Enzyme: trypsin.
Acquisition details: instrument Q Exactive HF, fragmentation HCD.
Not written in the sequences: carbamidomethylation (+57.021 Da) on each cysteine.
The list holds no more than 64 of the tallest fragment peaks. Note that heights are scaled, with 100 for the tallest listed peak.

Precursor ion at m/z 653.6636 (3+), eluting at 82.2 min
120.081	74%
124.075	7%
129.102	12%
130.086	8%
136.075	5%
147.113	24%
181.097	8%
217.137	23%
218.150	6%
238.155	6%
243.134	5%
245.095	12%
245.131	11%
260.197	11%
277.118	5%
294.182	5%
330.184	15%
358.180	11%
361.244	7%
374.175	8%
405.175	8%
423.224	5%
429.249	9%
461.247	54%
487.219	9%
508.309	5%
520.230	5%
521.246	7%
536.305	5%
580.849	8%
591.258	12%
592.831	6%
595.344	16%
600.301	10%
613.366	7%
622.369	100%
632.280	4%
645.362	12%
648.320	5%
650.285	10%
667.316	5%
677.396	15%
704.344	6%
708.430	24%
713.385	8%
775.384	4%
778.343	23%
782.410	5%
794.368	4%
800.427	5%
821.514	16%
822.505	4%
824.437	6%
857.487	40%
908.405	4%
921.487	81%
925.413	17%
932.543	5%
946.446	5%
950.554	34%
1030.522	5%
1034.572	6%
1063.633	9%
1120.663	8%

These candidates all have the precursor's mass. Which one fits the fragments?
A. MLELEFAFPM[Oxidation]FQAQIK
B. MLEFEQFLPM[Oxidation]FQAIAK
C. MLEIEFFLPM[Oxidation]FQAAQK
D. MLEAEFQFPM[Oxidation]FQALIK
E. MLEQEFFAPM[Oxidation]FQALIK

(B)
Matched b and y ions: 5 for A, 13 for B, 3 for C, 4 for D and 7 for E.

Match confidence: 0.99
Fragment matches: 120.081 [immonium F]; 129.102 [y1-H2O]; 130.086 [y1-NH3]; 147.113 [y1]; 217.137 [a2]; 218.150 [y2]; 243.134 [internal-LE]; 245.095 [internal-PM[Oxidation]]; 245.131 [b2]; 277.118 [internal-EF]; 358.180 [internal-LPM[Oxidation]]; 374.175 [b3]; 405.175 [internal-FEQ]; 429.249 [y8-CH4SO^2]; 461.247 [y8^2]; 521.246 [b4]; 591.258 [internal-PM[Oxidation]FQA]; 632.280 [b5-H2O]; 650.285 [b5]; 677.396 [y6]; 704.344 [internal-PM[Oxidation]FQAI]; 778.343 [b6]; 824.437 [y7]; 857.487 [y8-CH4SO]; 921.487 [y8]; 925.413 [b7]; 1034.572 [y9]